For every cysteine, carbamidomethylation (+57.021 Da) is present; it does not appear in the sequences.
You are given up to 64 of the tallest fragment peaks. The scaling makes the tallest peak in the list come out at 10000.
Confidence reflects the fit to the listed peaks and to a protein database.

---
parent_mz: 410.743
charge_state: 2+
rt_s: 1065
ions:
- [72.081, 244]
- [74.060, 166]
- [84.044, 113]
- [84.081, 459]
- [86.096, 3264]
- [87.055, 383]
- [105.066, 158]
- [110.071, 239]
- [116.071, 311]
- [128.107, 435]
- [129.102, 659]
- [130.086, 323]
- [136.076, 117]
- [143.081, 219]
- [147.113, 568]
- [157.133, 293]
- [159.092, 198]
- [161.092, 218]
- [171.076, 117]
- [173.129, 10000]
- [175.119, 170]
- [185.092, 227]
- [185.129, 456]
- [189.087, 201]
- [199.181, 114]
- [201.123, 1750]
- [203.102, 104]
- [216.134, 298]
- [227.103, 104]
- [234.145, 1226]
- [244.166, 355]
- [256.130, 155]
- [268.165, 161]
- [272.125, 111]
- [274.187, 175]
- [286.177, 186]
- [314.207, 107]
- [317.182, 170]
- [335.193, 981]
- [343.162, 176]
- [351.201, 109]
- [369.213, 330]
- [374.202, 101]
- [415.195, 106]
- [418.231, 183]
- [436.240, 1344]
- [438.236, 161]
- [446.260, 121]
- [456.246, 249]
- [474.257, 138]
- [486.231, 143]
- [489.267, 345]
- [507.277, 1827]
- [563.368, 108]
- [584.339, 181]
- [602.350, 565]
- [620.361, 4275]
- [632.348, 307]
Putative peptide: SILATTSK (confident, 99%)
Modifications: none | Calculated monoisotopic mass: 819.4702 Da | Matched intensity: 84% | Bonds covered: 6 of 7 | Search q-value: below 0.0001 | Protein: Trichohyalin (TGME49_225200, S8EXC3) | Species: Toxoplasma gondii | Residues the ladder does not order: S1-I2
Ion assignments: 147.11 y1; 234.15 y2; 335.19 y3; 436.24 y4; 507.28 y5; 620.36 y6; 201.12 b2; 314.21 b3; 129.10 y1-H2O; 130.09 y1-NH3; 216.13 y2-H2O; 317.18 y3-H2O; 418.23 y4-H2O; 489.27 y5-H2O; 602.35 y6-H2O; 173.13 a2; 157.13 internal LA-CO; 161.09 internal TS-CO; 171.08 internal TS-H2O; 185.09 internal TT-H2O; 185.13 internal LA; 189.09 internal TS; 203.10 internal TT; 268.17 internal LAT-H2O; 286.18 internal LAT; 74.06 imm T; 84.08 imm K-NH3; 86.10 imm L/I

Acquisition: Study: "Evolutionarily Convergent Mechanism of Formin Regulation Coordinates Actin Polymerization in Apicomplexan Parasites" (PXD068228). The biological material was derived from Toxoplasma gondii ME49. Experimental condition: strain: ME49; extract: in-gel tryptic digest. The protein sample was treated with trypsin for digestion. Acquired on Orbitrap Eclipse.